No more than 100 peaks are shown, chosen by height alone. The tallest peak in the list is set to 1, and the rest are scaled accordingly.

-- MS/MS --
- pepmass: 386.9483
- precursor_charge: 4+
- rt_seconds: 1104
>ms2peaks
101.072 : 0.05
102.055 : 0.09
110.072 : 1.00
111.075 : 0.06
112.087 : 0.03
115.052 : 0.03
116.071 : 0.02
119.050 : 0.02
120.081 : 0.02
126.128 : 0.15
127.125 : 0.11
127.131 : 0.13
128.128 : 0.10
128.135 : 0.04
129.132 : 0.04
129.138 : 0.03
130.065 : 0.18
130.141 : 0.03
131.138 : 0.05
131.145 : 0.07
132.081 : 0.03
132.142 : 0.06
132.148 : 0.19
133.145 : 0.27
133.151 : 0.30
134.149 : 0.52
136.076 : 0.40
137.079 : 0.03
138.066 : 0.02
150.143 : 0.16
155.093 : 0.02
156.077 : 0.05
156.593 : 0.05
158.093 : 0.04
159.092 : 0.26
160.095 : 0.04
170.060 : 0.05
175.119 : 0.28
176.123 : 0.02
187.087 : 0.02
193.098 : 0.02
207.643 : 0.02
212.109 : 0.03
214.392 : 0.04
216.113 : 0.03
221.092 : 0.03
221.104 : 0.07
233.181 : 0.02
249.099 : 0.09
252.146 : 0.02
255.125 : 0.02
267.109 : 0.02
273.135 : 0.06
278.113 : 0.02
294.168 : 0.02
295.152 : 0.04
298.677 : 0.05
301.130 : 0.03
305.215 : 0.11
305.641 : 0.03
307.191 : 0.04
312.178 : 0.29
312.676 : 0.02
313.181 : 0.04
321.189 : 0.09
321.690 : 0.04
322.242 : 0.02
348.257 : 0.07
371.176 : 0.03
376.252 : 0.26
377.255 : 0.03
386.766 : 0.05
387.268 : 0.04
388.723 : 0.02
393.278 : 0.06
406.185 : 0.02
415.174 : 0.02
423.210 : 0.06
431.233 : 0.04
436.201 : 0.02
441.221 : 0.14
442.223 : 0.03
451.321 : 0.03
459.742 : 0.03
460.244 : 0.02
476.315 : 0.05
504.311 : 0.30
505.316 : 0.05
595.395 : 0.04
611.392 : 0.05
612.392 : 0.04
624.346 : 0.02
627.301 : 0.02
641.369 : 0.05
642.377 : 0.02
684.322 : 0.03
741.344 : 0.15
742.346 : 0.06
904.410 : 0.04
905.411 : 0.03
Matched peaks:
- y1 +R, 175.119
- y2 +H, 312.178
- y2^2+, 156.593
- y3 +E, 441.221
- y4 +W, 627.301
- y5 +G, 684.322
- y6 +G, 741.344
- y6^2+, 371.176
- y7 +Y, 904.410
- b1 +(+304.21)-A, 376.252
- b2 +Q, 504.311
- b3 +H, 641.369
- b3^2+, 321.189
- b5^2+ +YG, 431.233
- b6^2+ +G, 459.742
- y1-17, 158.093
- y2-18, 294.168
- y2-17, 295.152
- y3-18, 423.210
- y3-18^2+, 212.109
- y4-17^2+, 305.641
- b3-17, 624.346
- b3-17^2+, 312.676
- a1, 348.257
- a2, 476.315
- int. GG, 115.052
- int. YG-28, 193.098
- int. YG, 221.092
- int. EH-18, 249.099
- int. EH, 267.109
- int. HY-28, 273.135
- int. YGG, 278.113
- int. HY, 301.130
- int. HYGG, 415.174
- immonium Q, 101.072
- immonium E, 102.055
- immonium H, 110.072
- immonium R-17, 112.087
- immonium Y, 136.076
- immonium W, 159.092
- whole tag, 305.215
- tag reporter, 126.128
- tag reporter, 127.125
- tag reporter, 127.131
- tag reporter, 128.128
- tag reporter, 128.135
- tag reporter, 129.132
- tag reporter, 129.138
- tag reporter, 130.141
- tag reporter, 131.138
- tag reporter, 131.145
- tag reporter, 132.142
- tag reporter, 132.148
- tag reporter, 133.145
- tag reporter, 133.151
- tag reporter, 134.149
- immonium H M+1, 111.075
- immonium Y M+1, 137.079
- immonium W M+1, 160.095
- y1 M+1, 176.123
- y2 M+1, 313.181
- b3^2+ M+1, 321.690
- b1 M+1, 377.255
- y3 M+1, 442.223
- b6^2+ M+1, 460.244
- b2 M+1, 505.316
- b3 M+1, 642.377
- y6 M+1, 742.346
- y7 M+1, 905.411
Likeliest peptide: (+304.21)-AQHYGGWEHR
Est. probability: 0.99
PTMs: a TMTpro tag on the N-terminus
Elemental formula: C63[13C]7H98N20[15N]2O18
Calculated mass: 1543.7605 Da
Error: +2.3 ppm
Intensity explained: 84%
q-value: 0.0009
From protein: Neutral alpha-glucosidase AB (GANAB, Q14697)
Species: Homo sapiens
Measured neutral mass: 1543.764 Da
Residues the ladder does not order: none

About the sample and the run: Organism: Homo sapiens. The protein sample was treated with trypsin for digestion. Spectra were recorded on Q Exactive HF using HCD fragmentation.